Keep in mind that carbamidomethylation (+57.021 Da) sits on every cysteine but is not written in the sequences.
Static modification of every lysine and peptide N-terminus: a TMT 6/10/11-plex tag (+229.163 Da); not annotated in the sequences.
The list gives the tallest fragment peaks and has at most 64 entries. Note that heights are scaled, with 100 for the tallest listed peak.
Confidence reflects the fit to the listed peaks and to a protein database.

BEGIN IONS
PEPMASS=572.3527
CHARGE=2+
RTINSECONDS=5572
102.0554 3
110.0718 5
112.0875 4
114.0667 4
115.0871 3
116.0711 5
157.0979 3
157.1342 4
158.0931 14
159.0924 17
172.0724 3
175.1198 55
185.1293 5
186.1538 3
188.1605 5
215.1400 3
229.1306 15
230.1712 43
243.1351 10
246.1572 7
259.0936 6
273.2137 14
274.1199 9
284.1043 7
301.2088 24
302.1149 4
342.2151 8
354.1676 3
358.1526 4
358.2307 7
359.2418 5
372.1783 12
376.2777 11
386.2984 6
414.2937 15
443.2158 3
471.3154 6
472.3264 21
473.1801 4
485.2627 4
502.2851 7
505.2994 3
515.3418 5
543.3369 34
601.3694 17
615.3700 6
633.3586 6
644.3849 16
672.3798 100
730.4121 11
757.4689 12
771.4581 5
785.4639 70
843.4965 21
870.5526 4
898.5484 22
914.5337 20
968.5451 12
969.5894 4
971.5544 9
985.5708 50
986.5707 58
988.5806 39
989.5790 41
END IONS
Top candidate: AIEELLAR
Match probability: 0.99
Explained intensity: 63% | Backbone bonds with an ion: 7 of 7 | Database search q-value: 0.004 | Species: Desulfitobacterium hafniense | Neutral mass: 1142.691 Da | Specificity: one end was not made by the enzyme | Order taken from the database: none
Matched peaks: 175.1198 y_1; 246.1572 y_2; 359.2418 y_3; 472.3264 y_4; 601.3694 y_5; 730.4121 y_6; 843.4965 y_7; 301.2088 b_1; 414.2937 b_2; 543.3369 b_3; 672.3798 b_4; 785.4639 b_5; 898.5484 b_6; 969.5894 b_7; 158.0931 y_1-NH3; 229.1306 y_2-NH3; 342.2151 y_3-NH3; 273.2137 a_1; 386.2984 a_2; 515.3418 a_3; 644.3849 a_4; 757.4689 a_5; 870.5526 a_6; 157.1342 int. LA-CO; 185.1293 int. LA; 215.1400 int. IE-CO; 243.1351 int. IE; 259.0936 int. EE; 354.1676 int. IEE-H2O; 372.1783 int. IEE; 485.2627 int. IEEL; 102.0554 imm. E; 112.0875 imm. R-NH3; 230.1712 tag ion

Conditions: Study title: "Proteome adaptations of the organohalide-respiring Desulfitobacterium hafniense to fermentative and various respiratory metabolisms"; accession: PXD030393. The sample was obtained from Desulfitobacterium hafniense DCB-2. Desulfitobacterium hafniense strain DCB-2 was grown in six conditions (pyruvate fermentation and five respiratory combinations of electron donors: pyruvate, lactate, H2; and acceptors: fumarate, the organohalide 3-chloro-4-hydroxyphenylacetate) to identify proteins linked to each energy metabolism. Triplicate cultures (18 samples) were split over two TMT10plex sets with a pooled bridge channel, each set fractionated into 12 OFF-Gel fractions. Conditions of this sample: strain: DCB-2; material: cells; extract: OFF-Gel peptide fraction; fraction: 02. The digestion used trypsin. Mass spectrometer: Orbitrap Fusion Lumos. Fragmentation method: HCD.